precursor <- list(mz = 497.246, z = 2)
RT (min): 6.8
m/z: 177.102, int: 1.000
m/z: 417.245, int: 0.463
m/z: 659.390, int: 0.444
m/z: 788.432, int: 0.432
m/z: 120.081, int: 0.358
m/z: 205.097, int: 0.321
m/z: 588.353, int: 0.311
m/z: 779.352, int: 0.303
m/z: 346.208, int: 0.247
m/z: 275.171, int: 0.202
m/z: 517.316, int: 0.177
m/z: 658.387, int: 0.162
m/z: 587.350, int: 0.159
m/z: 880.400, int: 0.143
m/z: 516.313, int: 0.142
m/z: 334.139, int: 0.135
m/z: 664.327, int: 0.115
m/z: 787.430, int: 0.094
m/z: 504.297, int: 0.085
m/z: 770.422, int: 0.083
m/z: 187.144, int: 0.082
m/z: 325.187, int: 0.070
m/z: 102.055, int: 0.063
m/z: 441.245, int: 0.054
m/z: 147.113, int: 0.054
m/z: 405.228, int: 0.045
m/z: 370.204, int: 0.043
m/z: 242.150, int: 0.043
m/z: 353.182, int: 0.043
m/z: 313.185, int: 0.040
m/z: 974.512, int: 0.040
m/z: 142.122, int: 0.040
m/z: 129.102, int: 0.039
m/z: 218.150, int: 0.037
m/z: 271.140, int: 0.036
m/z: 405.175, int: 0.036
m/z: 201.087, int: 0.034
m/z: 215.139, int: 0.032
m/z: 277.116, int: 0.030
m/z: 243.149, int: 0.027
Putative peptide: LTDC[Carbamidomethyl]VVMR
Chance of being right: 90%
Elemental formula: C40H72N12O13S2
Bonds covered: 5 of 7
Observed mass: 992.477 Da
Peak annotations:
| m/z | ion |
|---|---|
| 405.23 | y3 |
| 504.30 | y4 |
| 664.33 | y5 |
| 779.35 | y6 |
| 880.40 | y7 |
| 215.14 | b2 |
| 187.14 | a2 |

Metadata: For digestion, trypsin was used. The mass spectrometer was Orbitrap Fusion Lumos.